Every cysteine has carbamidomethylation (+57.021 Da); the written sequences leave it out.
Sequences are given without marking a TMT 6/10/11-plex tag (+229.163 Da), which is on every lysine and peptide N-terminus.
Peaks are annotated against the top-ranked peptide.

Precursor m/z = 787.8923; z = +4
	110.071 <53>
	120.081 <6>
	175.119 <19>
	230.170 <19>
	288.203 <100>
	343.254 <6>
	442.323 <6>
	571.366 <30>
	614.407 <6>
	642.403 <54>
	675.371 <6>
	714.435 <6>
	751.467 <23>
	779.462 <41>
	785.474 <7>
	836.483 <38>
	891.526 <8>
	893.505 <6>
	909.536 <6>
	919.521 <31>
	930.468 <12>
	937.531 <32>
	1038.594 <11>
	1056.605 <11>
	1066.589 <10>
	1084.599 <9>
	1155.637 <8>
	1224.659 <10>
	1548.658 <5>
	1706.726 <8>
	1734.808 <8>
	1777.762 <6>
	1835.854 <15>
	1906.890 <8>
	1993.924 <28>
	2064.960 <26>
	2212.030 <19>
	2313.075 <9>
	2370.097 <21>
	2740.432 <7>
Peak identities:
y1	175.119
y2	288.203
y8	930.468
y14	1734.808
y15	1835.854
y16	1906.890
y17	1993.924
y18	2064.960
y19	2212.030
y20	2313.075
y21	2370.097
b1	343.254
b2	442.323
b3	571.366
b4	642.403
b5	779.462
b6	836.483
b7	937.531
b8	1084.599
b9	1155.637
b7-H2O	919.521
b8-H2O	1066.589
b10-H2O	1224.659
a4	614.407
a5	751.467
a7	909.536
a8	1056.605
imm H	110.071
imm F	120.081
cleaved tag	230.170
Suggested sequence: LVEAHGTFASATCTVCQRPFPGEDIR (very high)
Modified residues: only the fixed ones
Calculated mass: 3147.5433 Da
Precursor mass error: -1.0 ppm
Source protein: NAD-dependent protein deacetylase sirtuin-3, mitochondrial (SIRT3, Q9NTG7)
Species: Homo sapiens

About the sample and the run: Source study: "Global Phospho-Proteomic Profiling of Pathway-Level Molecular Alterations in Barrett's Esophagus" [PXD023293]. The sample is from Homo sapiens. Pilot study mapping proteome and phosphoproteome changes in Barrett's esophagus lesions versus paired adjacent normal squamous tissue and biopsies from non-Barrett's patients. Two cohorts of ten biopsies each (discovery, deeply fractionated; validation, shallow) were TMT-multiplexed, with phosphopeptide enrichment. The protease here was trypsin. Data were collected on Q Exactive HF-X. Processing: isotope clusters collapsed and converted to charge 1; other peaks left as measured.